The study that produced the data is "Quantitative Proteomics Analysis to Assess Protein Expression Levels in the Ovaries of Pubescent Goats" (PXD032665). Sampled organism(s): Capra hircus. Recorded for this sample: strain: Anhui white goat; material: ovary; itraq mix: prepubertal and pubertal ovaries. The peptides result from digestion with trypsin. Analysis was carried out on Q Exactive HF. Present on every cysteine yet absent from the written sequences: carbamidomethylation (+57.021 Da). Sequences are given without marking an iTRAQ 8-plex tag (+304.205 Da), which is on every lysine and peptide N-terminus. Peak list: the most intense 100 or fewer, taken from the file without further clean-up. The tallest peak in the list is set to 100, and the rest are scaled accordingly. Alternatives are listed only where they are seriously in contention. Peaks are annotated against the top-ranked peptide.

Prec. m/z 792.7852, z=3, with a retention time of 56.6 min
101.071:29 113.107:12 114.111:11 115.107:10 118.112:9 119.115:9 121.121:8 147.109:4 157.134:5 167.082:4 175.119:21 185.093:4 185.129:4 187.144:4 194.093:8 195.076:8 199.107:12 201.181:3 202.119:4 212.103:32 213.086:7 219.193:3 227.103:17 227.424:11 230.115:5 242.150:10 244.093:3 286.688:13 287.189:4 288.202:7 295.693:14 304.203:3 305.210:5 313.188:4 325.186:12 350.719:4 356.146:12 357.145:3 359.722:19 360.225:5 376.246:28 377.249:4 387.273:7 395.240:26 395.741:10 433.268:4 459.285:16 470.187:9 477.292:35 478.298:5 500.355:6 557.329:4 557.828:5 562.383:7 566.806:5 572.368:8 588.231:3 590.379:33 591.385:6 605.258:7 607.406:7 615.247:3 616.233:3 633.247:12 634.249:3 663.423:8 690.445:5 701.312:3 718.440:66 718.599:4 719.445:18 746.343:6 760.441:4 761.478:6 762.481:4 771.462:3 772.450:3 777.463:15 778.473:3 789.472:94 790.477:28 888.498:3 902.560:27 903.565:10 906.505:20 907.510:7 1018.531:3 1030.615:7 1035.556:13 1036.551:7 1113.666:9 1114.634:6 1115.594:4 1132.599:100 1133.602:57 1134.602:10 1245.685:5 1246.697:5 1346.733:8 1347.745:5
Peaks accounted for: 175.119 y1 +R, 288.202 y2 +L, 387.273 y3 +V, 500.355 y4 +L, 663.423 y5 +Y, 777.463 y6 +N, 906.505 y7 +E, 1035.556 y8 +E, 1132.599 y9 +P, 566.806 y9^2, 1245.685 y10 +L, 1346.733 y11 +T, 376.246 b1 +A, 477.292 b2 +T, 590.379 b3 +L, 718.440 b4 +Q, 789.472 b5 +A, 902.560 b6 +L, 1030.615 b7 +Q, 760.441 y6-17, 888.498 y7-18, 1018.531 y8-17, 459.285 b2-18, 572.368 b3-18, 771.462 b5-18, 772.450 b5-17, 1113.666 b8-18, 1114.634 b8-17, 562.383 a3, 690.445 a4, 761.478 a5, 157.134 AL-28 internal, 185.129 AL internal, 199.107 PE-28 internal, 202.119 QT-28 internal, 212.103 QT-18 internal, 227.103 PE internal, 230.115 QT internal, 242.150 LQ internal, 244.093 EN internal, 313.188 LQA internal, 356.146 PEE internal, 470.187 PEEN internal, 633.247 PEENY internal, 101.071 imm. Q, 113.107 reporter ion, 114.111 reporter ion, 115.107 reporter ion, 118.112 reporter ion, 119.115 reporter ion, 121.121 reporter ion, 377.249 b1 isotope, 478.298 b2 isotope, 591.385 b3 isotope, 634.249 PEENY internal isotope, 719.445 b4 isotope, 762.481 a5 isotope, 778.473 y6 isotope, 790.477 b5 isotope, 903.565 b6 isotope, 907.510 y7 isotope, 1036.551 y8 isotope, 1133.602 y9 isotope, 1134.602 y9 2nd isotope, 1246.697 y10 isotope, 1347.745 y11 isotope
Call: ATLQALQTLPEENYLVLR
Reliability: 99%
Not ruled out: nothing close
Error: -1.2 ppm
Backbone bonds with an ion: 17 of 17
Residues whose order the peaks leave open: none